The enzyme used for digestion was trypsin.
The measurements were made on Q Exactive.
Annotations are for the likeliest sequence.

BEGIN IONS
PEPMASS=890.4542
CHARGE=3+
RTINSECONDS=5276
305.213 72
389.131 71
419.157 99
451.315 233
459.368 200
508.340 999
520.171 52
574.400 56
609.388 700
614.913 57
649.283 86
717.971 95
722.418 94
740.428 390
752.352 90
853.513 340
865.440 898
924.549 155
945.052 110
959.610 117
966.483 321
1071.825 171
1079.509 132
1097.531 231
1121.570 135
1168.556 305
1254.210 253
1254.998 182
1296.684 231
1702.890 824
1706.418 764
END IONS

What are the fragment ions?
451.32: y_1 | 508.34: y_2 | 609.39: y_3 | 740.43: y_4 | 853.51: y_5 | 924.55: y_6 | 752.35: b_4 | 865.44: b_5 | 966.48: b_6 | 1097.53: b_7 | 1168.56: b_8 | 722.42: y_4-H2O | 1079.51: b_7-H2O | 389.13: ADSD internal | 419.16: TMAD internal | 305.21: intact tag

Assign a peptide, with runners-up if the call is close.
1. [TMTpro]-ADC[Carbamidomethyl]TITMADSDFLALMTGK[TMTpro] (prob. 99%)

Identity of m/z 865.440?
Identity of m/z 865.440: b_5 - the first 5 residues (ADCTI), charge 1+.

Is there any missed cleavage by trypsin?
Zero missed sites.